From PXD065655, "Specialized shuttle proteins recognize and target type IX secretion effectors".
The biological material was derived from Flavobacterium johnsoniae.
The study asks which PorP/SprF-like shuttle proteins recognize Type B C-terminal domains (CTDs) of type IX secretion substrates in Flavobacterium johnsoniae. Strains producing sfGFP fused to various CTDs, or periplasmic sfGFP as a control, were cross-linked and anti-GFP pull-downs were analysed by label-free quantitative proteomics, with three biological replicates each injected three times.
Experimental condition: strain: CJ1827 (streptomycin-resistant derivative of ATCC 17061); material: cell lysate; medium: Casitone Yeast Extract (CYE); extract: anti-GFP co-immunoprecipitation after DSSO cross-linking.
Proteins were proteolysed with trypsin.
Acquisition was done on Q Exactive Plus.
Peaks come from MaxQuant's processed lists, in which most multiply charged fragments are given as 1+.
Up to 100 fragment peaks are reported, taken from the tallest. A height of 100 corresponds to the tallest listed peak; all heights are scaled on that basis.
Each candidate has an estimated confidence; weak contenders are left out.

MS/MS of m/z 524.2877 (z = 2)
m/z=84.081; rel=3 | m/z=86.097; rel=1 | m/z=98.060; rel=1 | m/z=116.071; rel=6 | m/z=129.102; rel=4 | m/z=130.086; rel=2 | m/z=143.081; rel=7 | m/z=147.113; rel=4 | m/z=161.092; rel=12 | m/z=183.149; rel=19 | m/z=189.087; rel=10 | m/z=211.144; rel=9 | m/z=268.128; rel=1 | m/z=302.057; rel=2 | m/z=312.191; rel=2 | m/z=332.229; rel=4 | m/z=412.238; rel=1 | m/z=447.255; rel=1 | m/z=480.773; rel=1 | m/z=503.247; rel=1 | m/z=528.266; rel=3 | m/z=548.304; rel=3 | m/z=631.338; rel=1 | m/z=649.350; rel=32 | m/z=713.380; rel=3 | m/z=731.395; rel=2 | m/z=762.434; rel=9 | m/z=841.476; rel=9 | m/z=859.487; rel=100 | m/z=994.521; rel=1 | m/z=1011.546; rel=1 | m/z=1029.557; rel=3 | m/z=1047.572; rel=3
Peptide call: STPITTDGKK [firm]
Modifications: none
Formula: C44H78N12O17
Precursor mass error: +0.1 ppm
Matched intensity: 88%
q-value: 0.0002
Protein match: Dipeptidyl-peptidase-4 (SAMN05444388_101522, A0A1M5GQZ5)
Protein positions: 169-178
Neutral mass: 1046.561 Da
Interpreted peaks: immonium K-NH3 84.081 | immonium L/I 86.097 | y1-H2O 129.102 | y1-NH3 130.086 | y1 147.113 | a2 161.092 | int. PI-CO 183.149 | b2 189.087 | int. PI 211.144 | b3-H2O 268.128 | int. TPI 312.191 | y3 332.229 | y4 447.255 | y9^2 480.773 | int. PITTD 528.266 | y5 548.304 | y6-H2O 631.338 | y6 649.350 | y7 762.434 | y8-H2O 841.476 | y8 859.487 | prec 1047.572